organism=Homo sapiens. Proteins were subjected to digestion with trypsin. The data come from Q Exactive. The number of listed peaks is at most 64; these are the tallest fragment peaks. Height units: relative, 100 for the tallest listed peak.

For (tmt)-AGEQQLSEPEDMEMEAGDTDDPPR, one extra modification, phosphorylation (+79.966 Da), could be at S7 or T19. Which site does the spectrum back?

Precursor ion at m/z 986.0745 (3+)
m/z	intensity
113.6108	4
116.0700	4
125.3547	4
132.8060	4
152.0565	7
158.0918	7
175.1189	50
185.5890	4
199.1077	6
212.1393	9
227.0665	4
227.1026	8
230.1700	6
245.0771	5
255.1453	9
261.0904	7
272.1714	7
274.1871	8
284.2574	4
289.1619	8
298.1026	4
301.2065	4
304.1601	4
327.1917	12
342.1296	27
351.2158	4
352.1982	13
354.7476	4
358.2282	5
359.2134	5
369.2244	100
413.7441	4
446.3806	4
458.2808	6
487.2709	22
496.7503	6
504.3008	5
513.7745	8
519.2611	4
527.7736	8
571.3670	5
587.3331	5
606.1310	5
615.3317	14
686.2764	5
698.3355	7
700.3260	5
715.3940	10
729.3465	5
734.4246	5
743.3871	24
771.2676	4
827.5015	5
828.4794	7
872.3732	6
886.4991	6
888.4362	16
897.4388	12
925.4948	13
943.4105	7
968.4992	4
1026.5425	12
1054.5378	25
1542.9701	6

The location is S7: (tmt)-AGEQQLS(ph)EPEDMEMEAGDTDDPPR. y6 at 700.3260, y8 at 872.3732 and y9 at 943.4105 will fit S7 but will not fit T19.

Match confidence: very strong
Peaks accounted for: 369.2244 is y3; 175.1189 is y1; 342.1296 is internal PED; 1054.5378 is b8-H3PO4; 743.3871 is b5; 487.2709 is b3; 615.3317 is b4; 352.1982 is y3-NH3; 925.4948 is b7-H3PO4; 715.3940 is a5; 255.1453 is y2-NH3; 227.1026 is internal EP; 261.0904 is internal ME; 943.4105 is y9; 158.0918 is y1-NH3; 272.1714 is y2; 230.1700 is cleaved tag; 199.1077 is internal EP-CO; 872.3732 is y8; 358.2282 is b2; 700.3260 is y6; 245.0771 is internal ED; 587.3331 is a4; 351.2158 is y3-H2O; 227.0665 is internal ED-H2O; 301.2065 is b1